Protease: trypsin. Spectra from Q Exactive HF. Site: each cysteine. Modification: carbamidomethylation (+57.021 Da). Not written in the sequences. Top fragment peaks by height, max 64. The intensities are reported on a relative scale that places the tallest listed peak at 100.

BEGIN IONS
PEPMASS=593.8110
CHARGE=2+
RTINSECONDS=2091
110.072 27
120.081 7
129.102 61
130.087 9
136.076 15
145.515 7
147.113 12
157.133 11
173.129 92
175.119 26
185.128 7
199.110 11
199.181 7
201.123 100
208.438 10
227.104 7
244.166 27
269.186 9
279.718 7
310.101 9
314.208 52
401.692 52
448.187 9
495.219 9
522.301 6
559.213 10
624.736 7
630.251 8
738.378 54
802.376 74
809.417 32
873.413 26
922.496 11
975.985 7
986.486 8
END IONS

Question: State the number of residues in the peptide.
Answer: 11 residues long.

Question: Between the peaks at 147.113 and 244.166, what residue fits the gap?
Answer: Gap 97.053: proline (P), residue mass 97.053.

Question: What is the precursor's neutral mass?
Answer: The value is 1185.607 Da, the product of (m/z − 1.00728) and 2.

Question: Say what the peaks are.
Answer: {"147.113": "y1", "244.166": "y2", "802.376": "y7", "401.692": "y7 2+", "873.413": "y8", "201.123": "b2", "314.208": "b3", "129.102": "y1-H2O", "130.087": "y1-NH3", "738.378": "y7-CH4SO", "809.417": "y8-CH4SO", "922.496": "y9-CH4SO", "173.129": "a2", "157.133": "int LA-CO", "185.128": "int LA", "199.110": "int PE-CO", "227.104": "int PE"}

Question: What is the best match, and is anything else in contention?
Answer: SLLAPEM(ox)GQPK - near certain, 99%

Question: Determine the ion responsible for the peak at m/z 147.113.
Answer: The peak at m/z 147.113 is the ion y1, which here means the last residue (K), charge 1+.

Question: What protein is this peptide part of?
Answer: Barttin (BSND, Q8WZ55), residues 130 to 140.

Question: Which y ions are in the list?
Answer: y1, y2, y7 and y8.